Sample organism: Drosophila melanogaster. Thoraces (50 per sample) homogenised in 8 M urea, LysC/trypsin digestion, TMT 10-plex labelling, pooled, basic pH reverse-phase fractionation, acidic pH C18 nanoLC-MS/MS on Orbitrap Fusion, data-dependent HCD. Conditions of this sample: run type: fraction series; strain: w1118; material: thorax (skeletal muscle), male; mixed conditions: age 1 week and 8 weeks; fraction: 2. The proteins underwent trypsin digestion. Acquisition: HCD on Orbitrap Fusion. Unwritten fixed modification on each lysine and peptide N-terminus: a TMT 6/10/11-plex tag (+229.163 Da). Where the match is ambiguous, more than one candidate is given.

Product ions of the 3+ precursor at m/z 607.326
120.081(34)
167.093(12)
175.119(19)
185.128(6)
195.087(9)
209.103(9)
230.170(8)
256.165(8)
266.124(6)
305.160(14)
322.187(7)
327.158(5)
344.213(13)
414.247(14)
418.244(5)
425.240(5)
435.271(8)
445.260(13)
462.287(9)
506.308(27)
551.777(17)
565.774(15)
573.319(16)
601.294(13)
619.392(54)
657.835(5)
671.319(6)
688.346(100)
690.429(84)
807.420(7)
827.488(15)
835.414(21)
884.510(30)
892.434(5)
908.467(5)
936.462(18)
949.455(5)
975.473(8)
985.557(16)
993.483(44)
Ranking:
1. NTQDFTGHALALFR: almost certain
Modified residues: only the fixed ones; Elemental formula: C79[13C]4H127N22[15N]O23; Calculated monoisotopic mass: 1818.9580 Da; Matched intensity: 94%; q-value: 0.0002; Protein match: Rab GDP dissociation inhibitor (Gdi, Q24349); Residues the ladder does not order: none
Fragment assignments: b4 = 688.346 | y6 = 690.429 | y5 = 619.392 | b7 = 993.483 | Imm-F = 120.081 | y8 = 884.510 | y4 = 506.308 | b5 = 835.414 | y1 = 175.119 | b6 = 936.462 | b3 = 573.319 | y9 = 985.557 | y7 = 827.488 | b8++ = 565.774 | y2-NH3 = 305.160 | y7++ = 414.247 | b2 = 445.260 | b9++ = 601.294 | b1 = 344.213 | internal GH-CO = 167.093 | internal HA = 209.103 | internal GH = 195.087 | b7-H2O = 975.473 | tag ion = 230.170 | internal ALA = 256.165 | y3 = 435.271 | y2 = 322.187 | a5 = 807.420 | b4-NH3 = 671.319 | internal GHA = 266.124 | internal AL = 185.128 | a6 = 908.467 | y3-NH3 = 418.244 | b10++ = 657.835